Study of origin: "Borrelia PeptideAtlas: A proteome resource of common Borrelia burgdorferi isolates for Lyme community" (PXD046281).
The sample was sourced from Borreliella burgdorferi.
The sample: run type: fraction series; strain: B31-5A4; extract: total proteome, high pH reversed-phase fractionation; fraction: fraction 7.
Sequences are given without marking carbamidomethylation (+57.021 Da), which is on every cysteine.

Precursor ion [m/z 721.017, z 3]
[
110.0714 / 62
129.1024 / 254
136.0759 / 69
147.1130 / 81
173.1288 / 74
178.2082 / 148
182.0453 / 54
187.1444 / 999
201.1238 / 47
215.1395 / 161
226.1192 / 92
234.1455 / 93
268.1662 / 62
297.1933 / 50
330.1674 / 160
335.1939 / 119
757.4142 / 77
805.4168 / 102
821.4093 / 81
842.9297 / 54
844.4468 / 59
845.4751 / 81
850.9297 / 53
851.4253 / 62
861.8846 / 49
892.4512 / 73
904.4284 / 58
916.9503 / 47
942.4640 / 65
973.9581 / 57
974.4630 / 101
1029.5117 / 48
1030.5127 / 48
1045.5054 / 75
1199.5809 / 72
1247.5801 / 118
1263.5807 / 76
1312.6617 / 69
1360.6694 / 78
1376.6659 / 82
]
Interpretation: TIDMGPAVISM(ox)HSPMEITSK (prob. 50%); TIDM(ox)GPAVISMHSPMEITSK (prob. 45%)
Observed mass: 2160.029 Da
Explained peaks under the best match: immonium H (110.0714), y1-H2O (129.1024), y1 (147.1130), int(IS-CO) (173.1288), a2 (187.1444), int(IS) (201.1238), b2 (215.1395), int(GPA) (226.1192), y2 (234.1455), int(PAV) (268.1662), b3 (330.1674), y3 (335.1939), y7 (805.4168), y16^2 (850.9297), y16^2 13C (851.4253), y8 (892.4512), y18^2 (973.9581), y18^2 13C (974.4630), y9 (1029.5117), y19^2 (1030.5127), y11-CH4SO (1199.5809), y11 (1263.5807), y12-CH4SO (1312.6617), y12 (1376.6659)